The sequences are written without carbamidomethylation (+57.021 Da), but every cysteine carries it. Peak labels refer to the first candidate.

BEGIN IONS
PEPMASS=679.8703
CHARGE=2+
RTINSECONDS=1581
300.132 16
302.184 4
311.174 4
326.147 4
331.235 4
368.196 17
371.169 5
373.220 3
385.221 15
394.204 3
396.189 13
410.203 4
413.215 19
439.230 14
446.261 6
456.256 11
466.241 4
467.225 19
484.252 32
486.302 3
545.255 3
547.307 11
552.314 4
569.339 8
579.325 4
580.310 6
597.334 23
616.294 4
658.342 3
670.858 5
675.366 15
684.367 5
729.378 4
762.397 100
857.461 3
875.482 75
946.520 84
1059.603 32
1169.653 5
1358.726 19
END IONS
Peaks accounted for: 331.24 (y3) | 446.26 (y4) | 547.31 (y5) | 675.37 (y6) | 762.40 (y7) | 875.48 (y8) | 946.52 (y9) | 1059.60 (y10) | 300.13 (b4) | 413.22 (b5) | 484.25 (b6) | 597.33 (b7) | 684.37 (b8) | 658.34 (y6-NH3) | 1169.65 (y11-H2O) | 396.19 (b5-NH3) | 466.24 (b6-H2O) | 467.23 (b6-NH3) | 579.33 (b7-H2O) | 580.31 (b7-NH3) | 385.22 (a5) | 456.26 (a6) | 569.34 (a7) | 670.86 (p-H2O²⁺) | 1358.73 (p)
Interpretation: GGGQLAISQTDLAK, 99%
Mods: none | Molecular formula: C57H99N17O21 | Calculated mass: 1357.7201 Da | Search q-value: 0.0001 | From protein: Poly(3-hydroxyalkanoate) polymerase (CCNA_01444, A0A0H3C9D4) | Species: Caulobacter vibrioides | Residues whose order the peaks leave open: G1-Q4, L12-K14

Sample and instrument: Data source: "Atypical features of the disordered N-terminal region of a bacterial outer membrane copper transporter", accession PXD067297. Material from Caulobacter vibrioides NA1000 was analysed. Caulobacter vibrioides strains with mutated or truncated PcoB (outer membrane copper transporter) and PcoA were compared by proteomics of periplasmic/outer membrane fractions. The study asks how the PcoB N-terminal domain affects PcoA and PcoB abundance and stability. Digestion of the proteins employed trypsin. MS used: timsTOF Pro.